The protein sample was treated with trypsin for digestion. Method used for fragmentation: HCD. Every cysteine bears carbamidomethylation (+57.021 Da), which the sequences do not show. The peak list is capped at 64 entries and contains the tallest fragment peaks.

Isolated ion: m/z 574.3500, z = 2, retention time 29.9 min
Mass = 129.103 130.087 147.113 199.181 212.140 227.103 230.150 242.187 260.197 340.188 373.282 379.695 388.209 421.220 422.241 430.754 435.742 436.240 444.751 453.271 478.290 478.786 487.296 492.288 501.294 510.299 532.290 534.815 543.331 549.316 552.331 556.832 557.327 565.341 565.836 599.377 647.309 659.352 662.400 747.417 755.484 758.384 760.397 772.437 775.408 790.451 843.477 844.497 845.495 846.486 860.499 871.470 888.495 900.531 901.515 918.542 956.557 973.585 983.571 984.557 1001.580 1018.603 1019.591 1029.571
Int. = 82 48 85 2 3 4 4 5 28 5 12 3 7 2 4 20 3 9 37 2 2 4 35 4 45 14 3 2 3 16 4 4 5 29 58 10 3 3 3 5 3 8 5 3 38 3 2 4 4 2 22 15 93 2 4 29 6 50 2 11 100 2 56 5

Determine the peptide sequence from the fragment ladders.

The neutral mass is 1146.685 Da for the 2+ precursor at m/z 574.3500.

y ladder (C-terminus first), start = water + proton (19.018):
y1 147.113: +128.095 = K
y2 260.197: +113.084 = L/I
y3 373.282: +113.085 = L/I
y5 599.377: +226.095 = maybe E + P; order not shown
y6 755.484: +156.107 = R
y7 918.542: +163.058 = Y
y8 1019.591: +101.049 = T
Spacing between the final y ion and MH+: 128.10 = K

Series: b; read from: N-terminus; start: a proton (1.007):
b2 230.150: +229.143 = maybe K + T; order not shown
b4 549.316: +319.166 = maybe R + Y; order not shown
b6 775.408: +226.092 = maybe E + P; order not shown
b7 888.495: +113.087 = L/I
b8 1001.580: +113.085 = L/I
From: last b ion; to: whole peptide (MH+ - H2O); difference: 128.10 = K

From these steps alone: KTYR[226.092 Da]LLK. L stands for leucine or isoleucine, which have the same mass.

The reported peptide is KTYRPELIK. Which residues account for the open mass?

PE weighs 226.095, for the gap of 226.092.
The whole peptide comes to 1146.676 Da, against 1146.685 measured.

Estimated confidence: 0.90
What each peak is: 129.103 is y1-18 | 130.087 is y1-17 | 147.113 is y1 | 212.140 is b2-18 | 227.103 is int. PE | 230.150 is b2 | 242.187 is y2-18 | 260.197 is y2 | 340.188 is int. PEL | 373.282 is y3 | 379.695 is b6-17(2+) | 388.209 is b6(2+) | 421.220 is int. TYR | 435.742 is b7-18(2+) | 436.240 is b7-17(2+) | 444.751 is b7(2+) | 453.271 is int. PELI | 492.288 is b8-18(2+) | 501.294 is b8(2+) | 510.299 is y8(2+) | 532.290 is b4-17 | 549.316 is b4 | 565.341 is precursor-18(2+) | 565.836 is precursor-17(2+) | 599.377 is y5 | 747.417 is a6 | 755.484 is y6 | 758.384 is b6-17 | 775.408 is b6 | 860.499 is a7 | 871.470 is b7-17 | 888.495 is b7 | 900.531 is y7-18 | 901.515 is y7-17 | 918.542 is y7 | 973.585 is a8 | 983.571 is b8-18 | 984.557 is b8-17 | 1001.580 is b8 | 1019.591 is y8